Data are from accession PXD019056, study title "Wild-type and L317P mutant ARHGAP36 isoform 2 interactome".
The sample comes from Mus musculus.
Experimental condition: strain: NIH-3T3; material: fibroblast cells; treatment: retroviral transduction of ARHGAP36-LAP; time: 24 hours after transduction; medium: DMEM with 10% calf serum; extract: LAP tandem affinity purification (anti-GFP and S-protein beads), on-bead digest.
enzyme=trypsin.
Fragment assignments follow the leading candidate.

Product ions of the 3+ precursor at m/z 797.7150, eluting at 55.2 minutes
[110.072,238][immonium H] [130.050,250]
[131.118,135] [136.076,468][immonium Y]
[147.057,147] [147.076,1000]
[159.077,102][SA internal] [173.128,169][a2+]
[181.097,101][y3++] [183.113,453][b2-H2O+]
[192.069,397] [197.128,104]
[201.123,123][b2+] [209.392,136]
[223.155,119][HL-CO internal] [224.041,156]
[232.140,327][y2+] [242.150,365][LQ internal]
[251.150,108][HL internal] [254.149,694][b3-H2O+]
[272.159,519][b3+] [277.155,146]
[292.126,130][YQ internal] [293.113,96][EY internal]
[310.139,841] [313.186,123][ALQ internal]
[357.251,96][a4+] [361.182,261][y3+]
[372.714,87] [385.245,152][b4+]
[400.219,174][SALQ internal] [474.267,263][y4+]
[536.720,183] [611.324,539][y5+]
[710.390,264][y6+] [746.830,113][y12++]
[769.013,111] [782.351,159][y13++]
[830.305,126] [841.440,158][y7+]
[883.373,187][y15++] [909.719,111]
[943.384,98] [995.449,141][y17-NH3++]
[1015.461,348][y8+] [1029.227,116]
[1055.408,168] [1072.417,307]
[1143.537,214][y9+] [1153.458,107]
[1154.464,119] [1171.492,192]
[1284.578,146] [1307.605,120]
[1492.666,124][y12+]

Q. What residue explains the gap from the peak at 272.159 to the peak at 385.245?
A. Spacing 113.086 -> leucine or isoleucine (L/I), residue mass 113.084.

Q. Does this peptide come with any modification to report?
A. Yes. Modification list: propionamide on C14.

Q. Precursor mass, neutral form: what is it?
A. First m/z − 1.00728, then × 3: 2390.123 Da.

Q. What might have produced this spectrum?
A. ISALQLSDAGEYQC[+71.0371]MVHLEGR, firm

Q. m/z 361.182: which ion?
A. At m/z 361.182: y3+, corresponding to the last 3 residues (EGR), charge 1+.

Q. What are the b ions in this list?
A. b2, b3 and b4.